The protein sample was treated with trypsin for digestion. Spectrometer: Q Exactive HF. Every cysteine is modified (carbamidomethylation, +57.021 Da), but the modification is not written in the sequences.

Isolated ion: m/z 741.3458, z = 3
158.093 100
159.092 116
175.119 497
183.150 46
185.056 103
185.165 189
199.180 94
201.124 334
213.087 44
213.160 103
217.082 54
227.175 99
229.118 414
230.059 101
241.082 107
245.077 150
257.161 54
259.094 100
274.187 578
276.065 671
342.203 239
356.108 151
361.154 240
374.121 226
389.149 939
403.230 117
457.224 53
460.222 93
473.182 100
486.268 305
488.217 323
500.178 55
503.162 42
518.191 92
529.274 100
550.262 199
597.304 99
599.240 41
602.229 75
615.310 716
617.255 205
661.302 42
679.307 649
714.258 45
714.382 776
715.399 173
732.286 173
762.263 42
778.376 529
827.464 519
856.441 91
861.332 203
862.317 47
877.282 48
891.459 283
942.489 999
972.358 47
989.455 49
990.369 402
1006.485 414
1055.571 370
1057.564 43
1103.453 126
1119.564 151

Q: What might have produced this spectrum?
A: {"CDIVEDEELLDLVEM(ox)EVR": "99%"}

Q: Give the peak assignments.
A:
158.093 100 y1-NH3
159.092 116 unassigned
175.119 497 y1
183.150 46 unassigned
185.056 103 unassigned
185.165 189 internal IV-CO
199.180 94 internal LL-CO
201.124 334 internal DI-CO
213.087 44 unassigned
213.160 103 internal IV
217.082 54 internal ED-CO
227.175 99 internal LL
229.118 414 internal DI
230.059 101 unassigned
241.082 107 internal EE-H2O
245.077 150 internal ED
257.161 54 y2-NH3
259.094 100 internal EE
274.187 578 y2
276.065 671 b2
342.203 239 internal IVE
356.108 151 internal EDE-H2O
361.154 240 a3
374.121 226 internal EDE
389.149 939 b3
403.230 117 y3
457.224 53 unassigned
460.222 93 a4
473.182 100 unassigned
486.268 305 y4-CH4SO
488.217 323 b4
500.178 55 unassigned
503.162 42 internal EDEE
518.191 92 unassigned
529.274 100 unassigned
550.262 199 y4
597.304 99 unassigned
599.240 41 unassigned
602.229 75 unassigned
615.310 716 y5-CH4SO
617.255 205 b5
661.302 42 y5-H2O
679.307 649 y5
714.258 45 unassigned
714.382 776 y6-CH4SO
715.399 173 unassigned
732.286 173 b6
762.263 42 unassigned
778.376 529 y6
827.464 519 y7-CH4SO
856.441 91 unassigned
861.332 203 b7
862.317 47 unassigned
877.282 48 unassigned
891.459 283 y7
942.489 999 y8-CH4SO
972.358 47 b8-H2O
989.455 49 y8-NH3
990.369 402 b8
1006.485 414 y8
1055.571 370 y9-CH4SO
1057.564 43 unassigned
1103.453 126 b9
1119.564 151 y9

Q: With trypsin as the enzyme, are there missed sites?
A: No missed sites.

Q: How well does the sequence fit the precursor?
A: The theoretical m/z is 741.3449, which gives an error of +1.1 ppm.

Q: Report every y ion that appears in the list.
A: y1, y2, y3, y4, y5, y6, y7, y8 and y9.